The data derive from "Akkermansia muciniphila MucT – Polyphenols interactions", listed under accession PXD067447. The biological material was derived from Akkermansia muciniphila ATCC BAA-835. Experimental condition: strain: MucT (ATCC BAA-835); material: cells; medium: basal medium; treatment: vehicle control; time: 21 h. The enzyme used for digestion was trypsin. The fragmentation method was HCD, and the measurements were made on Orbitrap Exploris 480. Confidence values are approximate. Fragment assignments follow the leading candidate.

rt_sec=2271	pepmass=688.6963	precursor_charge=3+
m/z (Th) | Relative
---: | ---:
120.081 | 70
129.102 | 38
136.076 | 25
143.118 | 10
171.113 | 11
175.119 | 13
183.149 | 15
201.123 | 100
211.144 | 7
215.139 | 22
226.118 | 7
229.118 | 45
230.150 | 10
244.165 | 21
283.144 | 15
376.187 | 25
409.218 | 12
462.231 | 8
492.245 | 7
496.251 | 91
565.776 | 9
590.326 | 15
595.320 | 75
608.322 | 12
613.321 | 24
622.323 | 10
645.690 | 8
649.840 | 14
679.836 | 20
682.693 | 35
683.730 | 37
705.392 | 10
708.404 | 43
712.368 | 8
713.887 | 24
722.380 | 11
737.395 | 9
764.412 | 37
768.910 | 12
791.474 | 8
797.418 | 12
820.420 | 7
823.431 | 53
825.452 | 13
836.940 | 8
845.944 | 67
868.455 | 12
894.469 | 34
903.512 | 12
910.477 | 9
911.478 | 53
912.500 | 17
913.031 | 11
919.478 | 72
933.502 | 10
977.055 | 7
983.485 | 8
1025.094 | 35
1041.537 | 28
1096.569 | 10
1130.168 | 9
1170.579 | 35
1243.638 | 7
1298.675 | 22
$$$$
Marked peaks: y1 +R at 175.12 | y4 +EAS at 462.23 | y5 +K at 590.33 | y6 +F at 737.40 | y12^2 at 712.37 | y13^2 +L at 768.91 | y14^2 +L at 825.45 | b8-NH3 at 894.47 | a2 at 215.14 | prec-H2O^3 at 682.69 | immonium F at 120.08
Peptide call: ELGDLLNRSESLFKEASR
Match confidence: high
Theoretical neutral mass: 2063.0647 Da | Error: +1.1 ppm | Cleavages seen: 7 of 17 | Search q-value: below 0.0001 | Protein: Uncharacterized protein (Amuc_1985, B2UNT0) | Species: Akkermansia muciniphila | Observed mass: 2063.067 Da